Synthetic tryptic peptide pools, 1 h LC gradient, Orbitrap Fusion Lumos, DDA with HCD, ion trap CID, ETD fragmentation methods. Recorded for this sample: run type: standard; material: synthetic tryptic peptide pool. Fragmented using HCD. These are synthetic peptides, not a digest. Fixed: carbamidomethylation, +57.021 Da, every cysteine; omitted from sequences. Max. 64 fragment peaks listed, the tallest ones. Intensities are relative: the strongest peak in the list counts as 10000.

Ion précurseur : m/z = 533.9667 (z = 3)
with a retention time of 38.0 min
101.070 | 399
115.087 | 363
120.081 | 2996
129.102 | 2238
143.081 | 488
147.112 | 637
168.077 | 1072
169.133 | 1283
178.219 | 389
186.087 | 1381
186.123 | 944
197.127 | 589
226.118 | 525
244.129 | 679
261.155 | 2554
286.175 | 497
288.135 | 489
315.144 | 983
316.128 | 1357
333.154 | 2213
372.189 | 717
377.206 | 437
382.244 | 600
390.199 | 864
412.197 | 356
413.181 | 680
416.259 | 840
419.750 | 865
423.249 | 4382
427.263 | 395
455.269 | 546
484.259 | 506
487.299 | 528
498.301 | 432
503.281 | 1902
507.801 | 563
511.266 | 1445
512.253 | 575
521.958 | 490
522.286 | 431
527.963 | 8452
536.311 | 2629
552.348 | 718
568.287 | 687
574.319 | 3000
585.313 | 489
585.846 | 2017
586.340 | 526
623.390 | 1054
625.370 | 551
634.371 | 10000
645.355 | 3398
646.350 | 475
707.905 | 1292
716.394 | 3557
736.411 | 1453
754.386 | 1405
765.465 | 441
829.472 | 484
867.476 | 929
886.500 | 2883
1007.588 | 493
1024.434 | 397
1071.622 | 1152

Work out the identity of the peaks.
y1 147.112; y2 261.155; y3 390.199; y4 503.281; y5 574.319; y6 645.355; y7 716.394; y8 829.472; y9 886.500; y10^2+ 507.801; y11 1071.622; y11^2+ 536.311; y12^2+ 585.846; y13^2+ 634.371; y13^3+ 423.249; y14^2+ 707.905; y15^2+ 736.411; b2 186.087; b3 333.154; y1-H2O 129.102; y2-NH3 244.129; y3-H2O 372.189; y13-H2O^2+ 625.370; b2-H2O 168.077; b3-H2O 315.144; b3-NH3 316.128; b4-H2O 412.197; b4-NH3 413.181; b5-H2O 511.266; b5-NH3 512.253; b6-H2O 568.287; b8-NH3 754.386; b8-H2O^2+ 377.206; b9-NH3 867.476; a1 101.070; precursor-H2O^3+ 527.963; internal AA-CO 115.087; internal AA 143.081; internal PV-CO 169.133; internal GK 186.123; internal PV 197.127; internal PVGK 382.244; internal PVGKGL 552.348; immonium F 120.081; y12^2+ 13C 586.340; y6 13C 646.350

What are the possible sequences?
1) QGFPVGKGLAAALENK: 0.99